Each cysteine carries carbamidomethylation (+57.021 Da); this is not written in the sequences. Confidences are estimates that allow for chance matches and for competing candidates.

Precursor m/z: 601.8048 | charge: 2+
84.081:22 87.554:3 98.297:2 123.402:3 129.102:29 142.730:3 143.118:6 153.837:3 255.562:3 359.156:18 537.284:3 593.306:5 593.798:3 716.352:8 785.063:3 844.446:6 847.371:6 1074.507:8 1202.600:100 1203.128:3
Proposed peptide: KGGLSTGDKPGGE [90%]
Backbone bonds with an ion: 4 of 12 | Neutral mass: 1201.595 Da | Cleavage: one end was not made by the enzyme
Peak assignments: imm K-NH3 = 84.08, y4 = 359.16, b8 = 716.35, b9 = 844.45, y9 = 847.37, y12 = 1074.51, p = 1202.60

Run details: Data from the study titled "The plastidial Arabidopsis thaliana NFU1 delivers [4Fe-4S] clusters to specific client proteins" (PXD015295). Organism: Arabidopsis thaliana. Sample details: material: seedlings; time: 14 days; extract: anti-GFP co-immunoprecipitate. The sample was digested using trypsin. Spectra from Q Exactive. Fragments with a clear isotope pattern were recalculated as singly charged ions.